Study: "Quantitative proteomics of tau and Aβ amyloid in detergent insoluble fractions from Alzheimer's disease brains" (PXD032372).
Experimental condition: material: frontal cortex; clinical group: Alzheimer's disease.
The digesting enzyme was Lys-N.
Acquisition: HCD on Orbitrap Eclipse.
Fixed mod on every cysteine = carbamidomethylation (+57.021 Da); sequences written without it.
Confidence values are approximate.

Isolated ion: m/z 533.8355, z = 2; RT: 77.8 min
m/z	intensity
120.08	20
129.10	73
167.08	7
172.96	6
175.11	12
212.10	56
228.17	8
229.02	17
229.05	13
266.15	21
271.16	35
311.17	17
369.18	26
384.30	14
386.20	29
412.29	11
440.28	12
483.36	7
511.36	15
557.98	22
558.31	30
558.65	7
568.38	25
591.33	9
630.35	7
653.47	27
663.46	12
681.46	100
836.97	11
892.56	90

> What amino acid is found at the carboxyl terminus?
The residue is glycine (G).

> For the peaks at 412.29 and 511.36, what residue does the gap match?
That is a gap of 99.07, so it matches valine (V) (residue mass 99.07).

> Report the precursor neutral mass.
The neutral mass is 1065.656 Da, from (m/z − 1.00728) × 2.

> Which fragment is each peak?
175.11 -> y(2); 212.10 -> internal-PN; 311.17 -> internal-PNV; 369.18 -> y(4)-17; 384.30 -> a(4); 386.20 -> y(4); 412.29 -> b(4); 483.36 -> a(5); 511.36 -> b(5); 568.38 -> b(6); 653.47 -> a(7); 663.46 -> b(7)-18; 681.46 -> b(7); 892.56 -> b(9)

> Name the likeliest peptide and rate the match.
{"KIGIVGLPNVG": 0.99}

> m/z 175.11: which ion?
The ion y(2) accounts for m/z 175.11: the last 2 residues (VG), charge 1+.

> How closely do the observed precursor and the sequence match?
Using the theoretical m/z of 533.8346, one obtains an error of +1.7 ppm.

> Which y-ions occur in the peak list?
y2 and y4.